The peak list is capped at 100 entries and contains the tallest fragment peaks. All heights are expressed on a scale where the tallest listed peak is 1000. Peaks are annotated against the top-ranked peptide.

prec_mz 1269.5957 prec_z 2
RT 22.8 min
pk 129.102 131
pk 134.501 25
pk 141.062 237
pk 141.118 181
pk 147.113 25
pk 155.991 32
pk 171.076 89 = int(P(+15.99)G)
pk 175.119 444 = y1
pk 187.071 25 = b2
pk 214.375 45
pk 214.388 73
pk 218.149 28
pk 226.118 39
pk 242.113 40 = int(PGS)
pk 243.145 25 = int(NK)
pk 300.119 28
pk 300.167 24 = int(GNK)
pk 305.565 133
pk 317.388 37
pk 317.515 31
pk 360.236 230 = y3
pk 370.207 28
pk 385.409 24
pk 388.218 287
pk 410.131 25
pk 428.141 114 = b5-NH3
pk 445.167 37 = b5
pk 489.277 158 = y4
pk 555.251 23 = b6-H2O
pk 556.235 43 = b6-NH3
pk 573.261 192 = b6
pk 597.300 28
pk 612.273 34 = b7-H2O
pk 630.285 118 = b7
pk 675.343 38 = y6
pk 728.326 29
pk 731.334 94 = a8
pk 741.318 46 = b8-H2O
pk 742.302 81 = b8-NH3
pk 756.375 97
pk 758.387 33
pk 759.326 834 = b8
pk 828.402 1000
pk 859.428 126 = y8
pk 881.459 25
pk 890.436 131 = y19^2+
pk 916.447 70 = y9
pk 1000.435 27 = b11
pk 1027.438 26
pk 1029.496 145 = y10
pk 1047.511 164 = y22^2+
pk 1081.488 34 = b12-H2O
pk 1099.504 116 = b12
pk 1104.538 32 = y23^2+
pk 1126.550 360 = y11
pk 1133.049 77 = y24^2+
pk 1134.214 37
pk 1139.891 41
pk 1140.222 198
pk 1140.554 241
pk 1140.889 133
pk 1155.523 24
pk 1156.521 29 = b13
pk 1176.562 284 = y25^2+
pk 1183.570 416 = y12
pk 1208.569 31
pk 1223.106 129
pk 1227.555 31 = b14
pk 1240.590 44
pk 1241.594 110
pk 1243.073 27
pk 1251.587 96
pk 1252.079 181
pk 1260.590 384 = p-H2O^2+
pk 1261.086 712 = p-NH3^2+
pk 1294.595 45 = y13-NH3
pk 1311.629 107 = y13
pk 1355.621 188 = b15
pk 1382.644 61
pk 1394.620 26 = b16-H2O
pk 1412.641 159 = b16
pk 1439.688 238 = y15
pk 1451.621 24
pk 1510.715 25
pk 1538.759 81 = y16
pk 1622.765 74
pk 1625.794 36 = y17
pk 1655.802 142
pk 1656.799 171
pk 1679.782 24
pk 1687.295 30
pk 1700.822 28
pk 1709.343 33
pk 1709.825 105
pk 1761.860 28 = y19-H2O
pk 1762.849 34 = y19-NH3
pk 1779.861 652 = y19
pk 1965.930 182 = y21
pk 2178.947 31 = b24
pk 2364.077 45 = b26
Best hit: GESGNKGEPGSVGAQGPP(+15.99)GPSGEEGKR
Conf.: very likely
PTMs: oxidation on P18 | Molecular formula: C102H164N34O42 | Monoisotopic mass: 2537.1742 Da | Precursor mass error: +1.0 ppm | Matched intensity: 62% | Cleavages seen: 21 of 26 | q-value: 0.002 | Protein's organism: Mus musculus

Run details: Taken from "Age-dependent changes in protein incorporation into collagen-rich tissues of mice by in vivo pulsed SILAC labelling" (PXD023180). The origin of the sample is Mus musculus. The digesting enzyme was trypsin. The data were collected using HCD fragmentation.